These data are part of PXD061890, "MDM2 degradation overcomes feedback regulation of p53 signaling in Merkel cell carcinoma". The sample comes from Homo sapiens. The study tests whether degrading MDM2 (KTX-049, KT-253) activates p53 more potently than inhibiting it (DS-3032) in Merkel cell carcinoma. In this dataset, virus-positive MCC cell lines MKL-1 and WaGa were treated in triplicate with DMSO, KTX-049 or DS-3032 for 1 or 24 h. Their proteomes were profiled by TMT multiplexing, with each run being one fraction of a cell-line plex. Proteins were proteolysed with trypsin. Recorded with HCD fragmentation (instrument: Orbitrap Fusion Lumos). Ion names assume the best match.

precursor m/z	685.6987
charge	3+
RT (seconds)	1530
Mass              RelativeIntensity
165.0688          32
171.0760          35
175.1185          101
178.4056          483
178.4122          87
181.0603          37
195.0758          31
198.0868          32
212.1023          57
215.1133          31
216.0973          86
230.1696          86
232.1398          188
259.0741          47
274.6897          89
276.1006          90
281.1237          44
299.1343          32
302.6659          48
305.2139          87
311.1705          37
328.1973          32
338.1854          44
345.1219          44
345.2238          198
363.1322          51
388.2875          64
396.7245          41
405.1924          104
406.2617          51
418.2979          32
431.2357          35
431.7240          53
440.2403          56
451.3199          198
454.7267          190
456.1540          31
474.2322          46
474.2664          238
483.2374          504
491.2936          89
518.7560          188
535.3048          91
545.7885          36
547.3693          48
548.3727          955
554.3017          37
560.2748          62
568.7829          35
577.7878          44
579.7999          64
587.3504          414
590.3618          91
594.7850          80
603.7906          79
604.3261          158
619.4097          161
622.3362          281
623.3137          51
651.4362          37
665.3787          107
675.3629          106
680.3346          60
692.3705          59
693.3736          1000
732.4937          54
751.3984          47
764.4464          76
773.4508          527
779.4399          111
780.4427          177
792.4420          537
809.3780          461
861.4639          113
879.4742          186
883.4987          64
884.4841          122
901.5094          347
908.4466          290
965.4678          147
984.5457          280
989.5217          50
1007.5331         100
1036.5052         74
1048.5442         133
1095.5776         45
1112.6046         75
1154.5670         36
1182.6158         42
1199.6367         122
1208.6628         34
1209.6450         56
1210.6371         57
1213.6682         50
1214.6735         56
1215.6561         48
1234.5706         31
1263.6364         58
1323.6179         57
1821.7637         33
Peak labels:
* 175.1185 = y1
* 232.1398 = y2
* 345.2238 = y3
* 474.2664 = y4
* 587.3504 = y5
* 773.4508 = y7
* 901.5094 = y8
* 1048.5442 = y9
* 1263.6364 = y11
* 406.2617 = b1
* 535.3048 = b2
* 622.3362 = b3
* 693.3736 = b4
* 792.4420 = b5
* 879.4742 = b6
* 1007.5331 = b7
* 1154.5670 = b8
* 215.1133 = y2-NH3
* 328.1973 = y3-NH3
* 883.4987 = y8-H2O
* 884.4841 = y8-NH3
* 984.5457 = y9-CH4SO
* 1112.6046 = y10-CH4SO
* 579.7999 = y10-H2O^2
* 1199.6367 = y11-CH4SO
* 623.3137 = y11-H2O^2
* 604.3261 = b3-H2O
* 675.3629 = b4-H2O
* 861.4639 = b6-H2O
* 989.5217 = b7-H2O
* 665.3787 = a4
* 764.4464 = a5
* 198.0868 = internal SQ-H2O
* 216.0973 = internal SQ
* 276.1006 = internal QM[+15.9949]
* 345.1219 = internal SQM[+15.9949]-H2O
* 363.1322 = internal SQM[+15.9949]
* 305.2139 = whole tag
Likeliest peptide: [+304.2071]-TESAVSQM[+15.9949]QSVIELGR, probability 99%
PTMs: a TMTpro tag on the N-terminus and oxidation on M8 | Molecular formula: C79[13C]7H148N22[15N]2O31S | Theoretical neutral mass: 2054.0639 Da | Precursor mass error: +5.1 ppm | Share of listed intensity explained: 49% | Cleavages seen: 14 of 15 | Taxon: Homo sapiens | Precursor neutral mass: 2054.074 Da | Residues the ladder does not order: S10-V11